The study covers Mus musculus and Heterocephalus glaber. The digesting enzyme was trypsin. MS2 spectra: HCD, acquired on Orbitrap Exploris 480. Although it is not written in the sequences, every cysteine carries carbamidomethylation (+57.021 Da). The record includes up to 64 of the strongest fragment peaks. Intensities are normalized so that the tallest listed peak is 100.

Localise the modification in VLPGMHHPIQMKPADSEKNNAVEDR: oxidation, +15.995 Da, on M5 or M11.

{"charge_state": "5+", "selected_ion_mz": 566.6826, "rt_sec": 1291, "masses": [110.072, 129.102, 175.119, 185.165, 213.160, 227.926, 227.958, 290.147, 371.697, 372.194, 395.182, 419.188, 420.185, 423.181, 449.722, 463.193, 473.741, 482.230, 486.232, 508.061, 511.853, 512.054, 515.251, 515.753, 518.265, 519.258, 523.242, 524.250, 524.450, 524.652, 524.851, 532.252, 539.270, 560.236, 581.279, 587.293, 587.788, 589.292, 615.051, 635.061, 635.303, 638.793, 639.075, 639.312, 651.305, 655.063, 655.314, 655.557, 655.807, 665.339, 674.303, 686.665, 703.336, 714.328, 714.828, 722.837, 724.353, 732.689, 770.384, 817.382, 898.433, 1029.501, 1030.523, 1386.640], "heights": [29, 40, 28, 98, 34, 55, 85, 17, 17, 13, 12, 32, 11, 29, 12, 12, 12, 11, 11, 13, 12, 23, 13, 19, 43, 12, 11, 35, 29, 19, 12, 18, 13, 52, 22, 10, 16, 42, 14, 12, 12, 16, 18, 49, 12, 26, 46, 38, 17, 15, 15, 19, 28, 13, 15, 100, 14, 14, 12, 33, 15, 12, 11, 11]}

A modification at M11 accounts for y_18³⁺ at 686.665 and y_18²⁺ at 1029.501, whereas one at M5 does not. Site: M11. Peptide: VLPGMHHPIQM[+15.9949]KPADSEKNNAVEDR.

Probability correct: 0.90
Close rivals: VLPGM[+15.9949]HHPIQMKPADSEKNNAVEDR, 0.10
Peak annotations, assuming the first:
  722.837 y_13²⁺
  185.165 a_2
  560.236 internal PGMHH
  518.265 y_4
  589.292 y_5
  524.250 y_23⁵⁺
  213.160 b_2
  817.382 y_7
  419.188 y_3
  423.181 internal PGMH
  524.450 y_23⁵⁺ 13C
  110.072 immonium H
  703.336 y_6
  175.119 y_1
  581.279 y_10²⁺
  686.665 y_18³⁺
  524.652 y_23⁵⁺ 13C2
  290.147 y_2
  638.793 y_11²⁺
  714.828 y_13-NH3²⁺ 13C
  674.303 y_12²⁺
  714.328 y_13-NH3²⁺
  1029.501 y_18²⁺
  524.851 y_23⁵⁺ 13C3
  486.232 internal EKNN
  482.230 y_13³⁺